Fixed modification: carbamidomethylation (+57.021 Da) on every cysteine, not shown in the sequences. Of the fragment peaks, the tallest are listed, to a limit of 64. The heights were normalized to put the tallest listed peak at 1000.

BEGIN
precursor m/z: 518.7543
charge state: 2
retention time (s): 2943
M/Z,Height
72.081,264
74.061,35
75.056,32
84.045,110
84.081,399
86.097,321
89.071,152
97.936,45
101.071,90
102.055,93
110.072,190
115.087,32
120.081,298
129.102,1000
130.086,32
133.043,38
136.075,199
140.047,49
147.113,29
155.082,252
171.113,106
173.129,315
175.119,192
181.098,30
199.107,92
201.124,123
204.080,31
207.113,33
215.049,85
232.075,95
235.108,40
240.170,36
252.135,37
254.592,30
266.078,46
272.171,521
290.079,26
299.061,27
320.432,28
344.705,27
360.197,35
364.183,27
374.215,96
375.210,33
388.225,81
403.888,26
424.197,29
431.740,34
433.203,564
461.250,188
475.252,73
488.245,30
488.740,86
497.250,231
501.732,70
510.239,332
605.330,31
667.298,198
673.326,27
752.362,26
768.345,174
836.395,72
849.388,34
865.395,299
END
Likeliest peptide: SIYAQSDPR, probability 80%; alternatively another sequence or form, probability 20%
Neutral mass: 1035.494 Da
Peak labels:
m/z 175.119: y(1)
m/z 272.171: y(2)
m/z 673.326: y(6)
m/z 836.395: y(7)
m/z 201.124: b(2)
m/z 364.183: b(3)
m/z 173.129: a(2)
m/z 510.239: parent-NH3++
m/z 84.045: immonium Q-NH3
m/z 86.097: immonium L/I
m/z 101.071: immonium Q
m/z 136.075: immonium Y

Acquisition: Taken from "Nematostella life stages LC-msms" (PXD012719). Derived from Nematostella vectensis. Proteolytic enzyme: trypsin. Spectra were acquired by HCD fragmentation; the instrument was Q Exactive.